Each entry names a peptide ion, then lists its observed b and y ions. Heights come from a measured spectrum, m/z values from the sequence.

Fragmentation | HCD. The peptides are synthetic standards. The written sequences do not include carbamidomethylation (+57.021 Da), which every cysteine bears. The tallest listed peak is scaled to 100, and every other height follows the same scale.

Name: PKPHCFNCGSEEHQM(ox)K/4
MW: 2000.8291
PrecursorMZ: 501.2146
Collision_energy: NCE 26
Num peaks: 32
147.113 1 y1
226.155 21 b2
230.637 6 b4^2
280.136 5 y4^2
294.148 2 y2
310.652 6 b5^2
344.658 5 y5^2
384.187 9 b6^2
422.207 4 y3
441.208 5 b7^2
452.695 3 y7^2
460.267 5 b4
481.206 18 y8^2
514.864 10 y12^3
521.223 4 b8^2
527.550 1 b13^3
549.734 2 b9^2
559.266 5 y4
560.550 13 y13^3
561.221 15 y9^2
570.237 2 b14^3
592.901 100 y14^3
618.243 14 y10^2
619.248 7 b15^3
635.599 14 y15^3
657.771 11 b11^2
688.308 2 y5
691.777 4 y11^2
722.293 5 b12^2
771.792 14 y12^2
817.351 2 y6
840.322 2 y13^2

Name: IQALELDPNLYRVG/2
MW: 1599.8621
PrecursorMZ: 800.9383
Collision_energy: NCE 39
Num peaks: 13
242.150 32 b2
313.187 26 b3
331.209 4 y3
426.271 1 b4
494.272 5 y4
607.356 2 y5
721.399 2 y6
818.452 100 y7
933.479 4 y8
1046.563 5 y9
1175.605 6 y10
1288.690 4 y11
1359.727 8 y12

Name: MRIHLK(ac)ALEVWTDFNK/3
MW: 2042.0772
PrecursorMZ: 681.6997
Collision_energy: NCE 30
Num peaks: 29
147.113 10 y1
201.120 3 b3^2
261.156 8 y2
269.650 3 b4^2
326.192 2 b5^2
405.693 2 y6^2
408.224 14 y3
411.244 66 b6^2
446.763 100 b7^2
503.305 25 b8^2
523.251 9 y4
538.292 24 b4
567.826 69 b9^2
617.360 18 b10^2
624.299 24 y5
651.376 16 b5
710.400 3 b11^2
760.924 2 b12^2
810.378 45 y6
818.437 7 b13^2
821.481 8 b6
892.519 16 b7
909.446 27 y7
1005.603 5 b8
1038.489 29 y8
1134.645 10 b9
1151.573 12 y9
1222.610 13 y10
1233.714 8 b10

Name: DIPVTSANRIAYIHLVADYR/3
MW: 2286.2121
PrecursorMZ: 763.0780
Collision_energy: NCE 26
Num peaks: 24
229.118 11 b2
326.171 5 b3
338.182 100 y2
437.233 16 y7^2
493.775 3 y8^2
524.246 5 y4
623.315 18 y5
651.346 5 b12^2
736.399 18 y6
776.418 18 b14^2
802.439 3 y13^2
832.960 13 b15^2
837.957 5 y14^2
873.458 13 y7
881.473 11 y15^2
882.494 11 b16^2
918.012 5 b17^2
931.997 29 y16^2
975.526 55 b18^2
981.531 13 y17^2
986.542 3 y8
1030.058 76 y18^2
1301.685 3 b12
1414.769 5 b13

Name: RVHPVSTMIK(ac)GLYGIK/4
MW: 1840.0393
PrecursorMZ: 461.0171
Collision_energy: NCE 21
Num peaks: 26
147.113 5 y1
260.197 1 y2
295.182 1 b5^2
317.218 5 y3
325.697 1 y6^2
389.222 28 b7^2
393.236 7 b3
397.894 17 b10^3
410.750 23 y7^2
416.901 9 b11^3
454.596 1 b12^3
454.742 58 b8^2
467.292 9 y8^2
480.282 18 y4
511.284 34 b9^2
589.357 3 b5
593.366 7 y5
596.337 5 b10^2
624.848 17 b11^2
650.387 100 y6
681.390 2 b12^2
777.437 5 b7
791.432 5 b14^2
820.493 32 y7
908.477 18 b8
933.577 3 y8

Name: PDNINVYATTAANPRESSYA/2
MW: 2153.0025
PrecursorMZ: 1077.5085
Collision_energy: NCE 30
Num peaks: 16
213.087 8 b2
327.130 22 b3
440.214 15 b4
554.257 41 b5
653.325 51 b6
809.379 65 y7
816.389 14 b7
887.426 14 b8
923.422 29 y8
994.459 33 y9
1065.496 37 y10
1166.544 52 y11
1267.591 71 y12
1338.628 82 y13
1501.692 100 y14
1600.760 14 y15

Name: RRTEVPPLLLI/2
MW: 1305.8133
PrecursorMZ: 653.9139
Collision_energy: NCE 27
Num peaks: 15
245.186 12 y2
313.210 2 b2
358.270 1 y3
370.214 1 b6^2
418.741 4 b7^2
475.283 17 b8^2
531.825 63 b9^2
543.300 5 b4
568.407 2 y5
588.367 100 b10^2
642.368 17 b5
665.460 27 y6
764.528 5 y7
949.558 4 b8
1062.642 9 b9

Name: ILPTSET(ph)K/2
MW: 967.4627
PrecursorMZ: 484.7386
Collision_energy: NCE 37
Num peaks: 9
147.113 84 y1
227.175 72 b2
328.127 10 y2
371.655 13 y6^2
457.169 8 y3
512.308 8 b5
544.201 37 y4
645.249 12 y5
742.302 100 y6

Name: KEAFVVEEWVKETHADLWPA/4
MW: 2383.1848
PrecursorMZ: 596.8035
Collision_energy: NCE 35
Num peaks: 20
187.108 100 y2
258.145 3 b2
329.182 3 b3
476.250 3 b4
571.626 2 b14^3
575.319 9 b5
595.305 2 b15^3
633.648 59 b16^3
671.342 9 b17^3
674.387 5 b6
733.369 4 b18^3
737.882 1 b12^2
788.406 2 b13^2
803.430 3 b7
856.936 1 b14^2
932.472 4 b8
949.968 5 b16^2
1006.510 5 b17^2
1118.552 2 b9
1217.620 1 b10

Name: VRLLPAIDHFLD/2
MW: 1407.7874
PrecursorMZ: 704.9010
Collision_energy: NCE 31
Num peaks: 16
247.129 2 y2
256.177 2 b2
369.261 1 b3
394.197 3 y3
439.777 3 b8^2
482.345 10 b4
508.306 100 b9^2
531.256 7 y4
581.840 70 b10^2
638.382 29 b11^2
646.283 4 y5
650.435 4 b6
763.519 9 b7
878.546 43 b8
927.457 5 y8
1015.605 12 b9

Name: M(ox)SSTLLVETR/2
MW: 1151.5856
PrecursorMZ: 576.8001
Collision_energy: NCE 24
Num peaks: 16
175.119 4 y1
235.075 78 b2
276.167 28 y2
322.107 14 b3
405.209 66 y3
423.154 11 b4
504.278 80 y4
536.238 14 b5
617.362 100 y5
649.323 14 b6
730.446 45 y6
748.391 9 b7
831.493 59 y7
877.434 4 b8
918.525 71 y8
1005.557 22 y9

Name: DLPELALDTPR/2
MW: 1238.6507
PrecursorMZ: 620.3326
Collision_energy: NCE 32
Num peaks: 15
175.119 3 y1
229.118 8 b2
272.172 7 y2
326.171 2 b3
373.219 26 y3
455.214 6 b4
488.246 20 y4
506.277 100 y9^2
568.298 3 b5
601.330 34 y5
639.335 7 b6
672.367 58 y6
785.452 60 y7
914.494 26 y8
1011.547 37 y9